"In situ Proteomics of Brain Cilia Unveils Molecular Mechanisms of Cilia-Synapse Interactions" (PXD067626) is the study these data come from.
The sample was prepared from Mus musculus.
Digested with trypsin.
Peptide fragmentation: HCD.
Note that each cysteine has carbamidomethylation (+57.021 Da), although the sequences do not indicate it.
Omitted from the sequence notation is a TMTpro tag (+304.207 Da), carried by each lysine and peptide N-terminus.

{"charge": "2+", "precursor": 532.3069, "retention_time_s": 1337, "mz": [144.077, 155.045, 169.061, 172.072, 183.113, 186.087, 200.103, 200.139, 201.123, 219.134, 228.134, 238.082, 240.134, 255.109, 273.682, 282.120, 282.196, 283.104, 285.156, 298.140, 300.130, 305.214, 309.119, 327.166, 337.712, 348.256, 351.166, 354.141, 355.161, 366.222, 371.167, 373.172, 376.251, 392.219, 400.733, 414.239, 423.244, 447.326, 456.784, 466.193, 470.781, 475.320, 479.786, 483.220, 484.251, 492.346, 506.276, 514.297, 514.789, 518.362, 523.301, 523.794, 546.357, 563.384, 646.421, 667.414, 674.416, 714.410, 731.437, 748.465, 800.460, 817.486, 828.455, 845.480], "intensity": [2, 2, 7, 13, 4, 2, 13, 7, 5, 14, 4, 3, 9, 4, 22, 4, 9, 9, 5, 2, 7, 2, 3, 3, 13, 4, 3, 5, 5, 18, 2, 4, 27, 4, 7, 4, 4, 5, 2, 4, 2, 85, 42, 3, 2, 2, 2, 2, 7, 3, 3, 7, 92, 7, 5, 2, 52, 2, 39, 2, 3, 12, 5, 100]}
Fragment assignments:
* 144.08 = internal-GN-CO
* 172.07 = internal-GN
* 186.09 = internal-QG
* 200.10 = internal-AQ
* 200.14 = internal-NL-CO
* 201.12 = y2-H2O
* 219.13 = y2
* 228.13 = internal-NL
* 285.16 = internal-GNL
* 300.13 = internal-QGN
* 305.21 = intact tag
* 348.26 = a1
* 371.17 = internal-AQGN
* 373.17 = y4-NH3
* 376.25 = b1
* 447.33 = a2
* 475.32 = b2
* 518.36 = a3
* 523.30 = p-H2O 2+
* 523.79 = p-NH3 2+
* 546.36 = b3
* 646.42 = a4
* 674.42 = b4
* 714.41 = b5-NH3
* 731.44 = b5
* 817.49 = a6
* 828.46 = b6-NH3
* 845.48 = b6
Putative peptide: AVAQGNLS [very strong]
Mods: only the fixed ones
Chemical formula: C39[13C]7H79N11[15N]2O15
Precursor mass error: -0.2 ppm
Intensity explained: 70%
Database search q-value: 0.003
Organism: Mus musculus
Observed mass: 1062.599 Da
Specificity: one end was not made by the enzyme
Residues the ladder does not order: L7-S8